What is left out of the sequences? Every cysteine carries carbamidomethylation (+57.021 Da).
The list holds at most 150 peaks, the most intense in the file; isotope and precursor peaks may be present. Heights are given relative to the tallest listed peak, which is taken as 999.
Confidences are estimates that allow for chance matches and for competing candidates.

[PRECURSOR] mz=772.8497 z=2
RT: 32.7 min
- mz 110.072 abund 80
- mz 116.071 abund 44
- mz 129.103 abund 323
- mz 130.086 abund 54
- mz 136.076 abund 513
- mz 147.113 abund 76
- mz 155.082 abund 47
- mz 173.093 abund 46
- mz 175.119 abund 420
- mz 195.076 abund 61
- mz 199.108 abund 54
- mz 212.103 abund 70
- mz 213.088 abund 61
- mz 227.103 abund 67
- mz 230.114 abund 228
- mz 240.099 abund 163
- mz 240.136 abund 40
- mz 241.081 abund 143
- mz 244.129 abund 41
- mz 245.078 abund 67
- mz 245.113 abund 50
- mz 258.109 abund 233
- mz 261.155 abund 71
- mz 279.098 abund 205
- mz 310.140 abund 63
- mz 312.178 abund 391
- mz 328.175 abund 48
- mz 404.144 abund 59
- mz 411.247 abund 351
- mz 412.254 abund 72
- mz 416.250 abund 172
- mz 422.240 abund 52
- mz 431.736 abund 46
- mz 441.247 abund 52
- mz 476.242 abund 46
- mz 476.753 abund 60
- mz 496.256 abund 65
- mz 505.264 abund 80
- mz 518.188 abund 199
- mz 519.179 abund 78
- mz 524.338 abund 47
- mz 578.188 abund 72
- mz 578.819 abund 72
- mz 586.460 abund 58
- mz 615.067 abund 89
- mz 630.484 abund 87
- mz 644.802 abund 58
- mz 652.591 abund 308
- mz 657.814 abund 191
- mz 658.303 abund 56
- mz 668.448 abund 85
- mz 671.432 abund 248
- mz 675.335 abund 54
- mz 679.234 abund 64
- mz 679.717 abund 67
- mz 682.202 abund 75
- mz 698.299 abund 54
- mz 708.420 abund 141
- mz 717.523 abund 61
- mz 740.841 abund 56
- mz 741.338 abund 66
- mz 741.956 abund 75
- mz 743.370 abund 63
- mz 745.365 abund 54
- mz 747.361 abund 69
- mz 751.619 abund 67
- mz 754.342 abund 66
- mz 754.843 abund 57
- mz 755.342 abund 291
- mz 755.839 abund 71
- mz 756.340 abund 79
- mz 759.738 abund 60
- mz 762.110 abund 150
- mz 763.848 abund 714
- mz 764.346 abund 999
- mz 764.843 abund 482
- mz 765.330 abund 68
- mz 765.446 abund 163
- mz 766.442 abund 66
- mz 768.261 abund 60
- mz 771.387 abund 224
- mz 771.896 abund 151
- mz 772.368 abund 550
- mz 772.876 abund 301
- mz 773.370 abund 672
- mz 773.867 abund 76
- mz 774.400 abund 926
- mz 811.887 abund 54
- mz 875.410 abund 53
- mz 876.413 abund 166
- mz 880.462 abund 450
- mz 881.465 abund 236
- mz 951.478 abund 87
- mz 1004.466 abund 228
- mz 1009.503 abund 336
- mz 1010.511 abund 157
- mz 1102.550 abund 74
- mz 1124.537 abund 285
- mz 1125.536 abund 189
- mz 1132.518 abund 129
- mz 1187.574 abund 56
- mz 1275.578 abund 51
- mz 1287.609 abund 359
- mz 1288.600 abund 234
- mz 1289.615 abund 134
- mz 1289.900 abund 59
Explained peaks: 764.346 [precursor-NH3²⁺]; 763.848 [precursor-H2O²⁺]; 136.076 [imm. Y]; 764.843 [precursor-NH3²⁺ M+1]; 880.462 [y_8]; 175.119 [y_1]; 312.178 [y_2]; 1287.609 [y_11]; 411.247 [y_3]; 1009.503 [y_9]; 1124.537 [y_10]; 881.465 [y_8 M+1]; 258.109 [b_2]; 230.114 [a_2]; 279.098 [int(YD)]; 518.188 [b_4-H2O]; 1125.536 [y_10 M+1]; 765.446 [y_7]; 240.099 [b_2-H2O]; 1010.511 [y_9 M+1]; 241.081 [b_2-NH3]; 708.420 [y_6]; 110.072 [imm. H]; 505.264 [y_9²⁺]; 519.179 [b_4-NH3]; 412.254 [y_3 M+1]; 245.078 [int(DE)]; 496.256 [y_9-H2O²⁺]; 404.144 [b_3-NH3]; 155.082 [int(GP)]; 524.338 [y_4]; 431.736 [y_8-H2O²⁺]
Hits: {"QEYDES(+27.99)GPSIVHR": "good"}
Theoretical neutral mass: 1543.6903 Da; Mass error: -3.5 ppm; Matched intensity: 47%; Bond coverage: 10 of 12; Neutral mass: 1543.685 Da

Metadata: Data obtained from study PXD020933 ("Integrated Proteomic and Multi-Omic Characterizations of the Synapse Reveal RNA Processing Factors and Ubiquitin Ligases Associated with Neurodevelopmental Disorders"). Organisms in this study: Homo sapiens and Mus musculus. enzyme=trypsin. Spectra from Q Exactive, fragmentation method HCD.